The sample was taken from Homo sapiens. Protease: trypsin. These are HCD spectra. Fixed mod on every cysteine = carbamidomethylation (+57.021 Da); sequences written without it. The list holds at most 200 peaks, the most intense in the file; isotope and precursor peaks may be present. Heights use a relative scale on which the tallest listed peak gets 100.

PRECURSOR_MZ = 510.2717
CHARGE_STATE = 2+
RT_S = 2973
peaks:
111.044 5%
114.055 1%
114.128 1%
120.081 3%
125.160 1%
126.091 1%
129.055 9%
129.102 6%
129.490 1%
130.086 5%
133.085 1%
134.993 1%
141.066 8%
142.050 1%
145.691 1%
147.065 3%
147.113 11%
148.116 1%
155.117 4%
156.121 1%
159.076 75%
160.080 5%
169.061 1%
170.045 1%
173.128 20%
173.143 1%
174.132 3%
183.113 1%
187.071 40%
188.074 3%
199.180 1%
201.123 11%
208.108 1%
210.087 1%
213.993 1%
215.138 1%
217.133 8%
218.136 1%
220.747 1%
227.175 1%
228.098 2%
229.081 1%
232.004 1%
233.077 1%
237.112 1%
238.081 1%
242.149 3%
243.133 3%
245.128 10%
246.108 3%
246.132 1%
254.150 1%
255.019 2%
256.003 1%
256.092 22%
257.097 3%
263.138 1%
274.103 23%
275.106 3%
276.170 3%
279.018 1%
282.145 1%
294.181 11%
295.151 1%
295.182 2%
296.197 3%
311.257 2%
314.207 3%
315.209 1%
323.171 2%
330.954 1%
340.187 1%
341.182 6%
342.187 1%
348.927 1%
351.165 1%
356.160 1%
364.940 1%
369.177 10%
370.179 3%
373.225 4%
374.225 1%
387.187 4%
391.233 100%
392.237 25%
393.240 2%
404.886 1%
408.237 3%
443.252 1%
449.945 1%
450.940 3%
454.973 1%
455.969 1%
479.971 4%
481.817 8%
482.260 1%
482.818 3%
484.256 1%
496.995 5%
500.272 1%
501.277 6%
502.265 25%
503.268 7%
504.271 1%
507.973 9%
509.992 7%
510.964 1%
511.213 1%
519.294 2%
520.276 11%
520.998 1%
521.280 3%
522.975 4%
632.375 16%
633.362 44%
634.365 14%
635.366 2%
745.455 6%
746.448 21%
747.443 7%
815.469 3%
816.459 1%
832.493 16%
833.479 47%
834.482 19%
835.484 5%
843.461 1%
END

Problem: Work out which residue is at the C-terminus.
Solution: It is lysine (K).

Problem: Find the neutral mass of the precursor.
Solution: It comes to 1018.529 Da, via (m/z − 1.00728) × 2.

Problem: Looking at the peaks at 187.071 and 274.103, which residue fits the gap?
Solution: Gap of 87.032 observed, consistent with residue mass 87.032 for serine (S).

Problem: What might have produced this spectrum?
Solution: DASLLQ(+0.98)PFK (secure, 99%)

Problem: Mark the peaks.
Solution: imm. F = 120.081; y1-H2O = 129.102; y1-NH3 = 130.086; y1 = 147.113; y1 M+1 = 148.116; a2 = 159.076; a2 M+1 = 160.080; b2-H2O = 169.061; int(SL-CO) = 173.128; int(SL-CO) M+1 = 174.132; int(SL-H2O) = 183.113; b2 = 187.071; b2 M+1 = 188.074; int(LL-CO) = 199.180; int(SL) = 201.123; int(LQ(+0.98)-CO) = 215.138; int(PF-CO) = 217.133; int(PF-CO) M+1 = 218.136; int(LL) = 227.175; int(LQ(+0.98)) = 243.133; int(PF) = 245.128; a3 = 246.108; int(PF) M+1 = 246.132; b3-H2O = 256.092; b3-H2O M+1 = 257.097; b3 = 274.103; b3 M+1 = 275.106; y2-H2O = 276.170; y2 = 294.181; y2 M+1 = 295.182; int(SLL-H2O) = 296.197; int(SLL) = 314.207; int(SLL) M+1 = 315.209; int(LQ(+0.98)P) = 340.187; b4-H2O = 369.177; b4-H2O M+1 = 370.179; y3-H2O = 373.225; y3-H2O M+1 = 374.225; b4 = 387.187; y3 = 391.233; y3 M+1 = 392.237; y3 M+2 = 393.240; y7-H2O++ = 408.237; int(SLLQ(+0.98)) = 443.252; b5-H2O = 482.260; b5 = 500.272; y4-H2O = 502.265; y4-H2O M+1 = 503.268; y4-H2O M+2 = 504.271; y4 = 520.276; y4 M+1 = 521.280; y5 = 633.362; y5 M+1 = 634.365; y5 M+2 = 635.366; y6 = 746.448; y7-H2O = 815.469; y7 = 833.479; y7 M+1 = 834.482; y7 M+2 = 835.484